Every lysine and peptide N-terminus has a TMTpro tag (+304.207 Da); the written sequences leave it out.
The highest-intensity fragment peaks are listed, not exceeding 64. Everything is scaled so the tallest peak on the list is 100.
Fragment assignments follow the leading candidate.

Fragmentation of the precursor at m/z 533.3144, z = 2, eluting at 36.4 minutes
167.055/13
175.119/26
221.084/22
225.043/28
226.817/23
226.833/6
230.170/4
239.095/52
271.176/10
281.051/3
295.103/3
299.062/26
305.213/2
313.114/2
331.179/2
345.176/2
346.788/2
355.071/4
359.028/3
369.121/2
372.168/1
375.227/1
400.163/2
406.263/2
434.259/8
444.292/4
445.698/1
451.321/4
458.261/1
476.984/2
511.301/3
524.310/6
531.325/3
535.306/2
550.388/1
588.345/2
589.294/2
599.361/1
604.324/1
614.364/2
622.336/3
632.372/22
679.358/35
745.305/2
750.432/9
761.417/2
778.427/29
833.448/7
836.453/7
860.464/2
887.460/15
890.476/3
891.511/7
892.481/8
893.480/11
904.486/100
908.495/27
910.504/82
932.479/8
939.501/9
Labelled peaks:
175.119: y1
444.292: y4
531.325: y5
632.372: y6
434.259: b1
535.306: b2
622.336: b3
679.358: b4
778.427: b5
891.511: b6
271.176: y2-NH3
614.364: y6-H2O
604.324: b3-H2O
406.263: a1
750.432: a5
524.310: precursor-H2O²⁺
345.176: internal-TSGV
305.213: intact tag
Peptide candidates:
#1 ETSGVIR, almost certain
Chemical formula: C39[13C]7H81N11[15N]2O15; Monoisotopic mass: 1064.6151 Da; Cleavages seen: 6 of 6; Precursor neutral mass: 1064.614 Da; Stretches of unproven order: none

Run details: Cleavage enzyme: trypsin. Instrument | Orbitrap Fusion Lumos.